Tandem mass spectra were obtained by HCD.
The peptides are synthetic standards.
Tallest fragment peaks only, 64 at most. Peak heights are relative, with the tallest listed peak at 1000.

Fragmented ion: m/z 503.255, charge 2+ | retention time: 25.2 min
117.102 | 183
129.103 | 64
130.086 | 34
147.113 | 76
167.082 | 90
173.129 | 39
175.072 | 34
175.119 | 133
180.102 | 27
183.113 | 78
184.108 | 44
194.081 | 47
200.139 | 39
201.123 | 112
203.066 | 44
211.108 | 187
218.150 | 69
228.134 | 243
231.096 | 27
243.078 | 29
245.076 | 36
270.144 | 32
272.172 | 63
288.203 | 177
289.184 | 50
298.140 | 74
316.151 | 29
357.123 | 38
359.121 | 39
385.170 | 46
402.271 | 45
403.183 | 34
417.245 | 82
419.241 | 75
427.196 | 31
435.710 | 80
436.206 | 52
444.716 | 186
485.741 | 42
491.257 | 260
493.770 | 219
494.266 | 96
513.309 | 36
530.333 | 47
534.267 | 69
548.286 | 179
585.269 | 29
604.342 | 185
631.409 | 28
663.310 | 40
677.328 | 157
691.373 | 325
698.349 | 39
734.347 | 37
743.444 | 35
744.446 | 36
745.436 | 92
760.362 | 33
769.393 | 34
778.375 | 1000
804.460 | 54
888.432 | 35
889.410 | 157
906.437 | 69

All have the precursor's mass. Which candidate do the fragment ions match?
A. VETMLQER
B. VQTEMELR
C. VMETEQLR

Chosen: B (VQTEMELR). Per candidate, the matched b and y ions number 2 for A, 8 for B and 3 for C.

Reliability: firm, 99%
Fragment assignments: 175.119 (y1) | 200.139 (a2) | 211.108 (b2-NH3) | 228.134 (b2) | 231.096 (internal-TE) | 288.203 (y2) | 417.245 (y3) | 444.716 (y7-H2O²⁺) | 548.286 (y4) | 677.328 (y5) | 760.362 (y6-H2O) | 778.375 (y6) | 888.432 (y7-H2O) | 889.410 (y7-NH3) | 906.437 (y7)
Likely interfering peptide: DSLSLSTQR [z=2] - 203.066 (b2) | 316.151 (b3) | 403.183 (b4) | 491.257 (y4) | 604.342 (y5) | 691.373 (y6) | 804.460 (y7)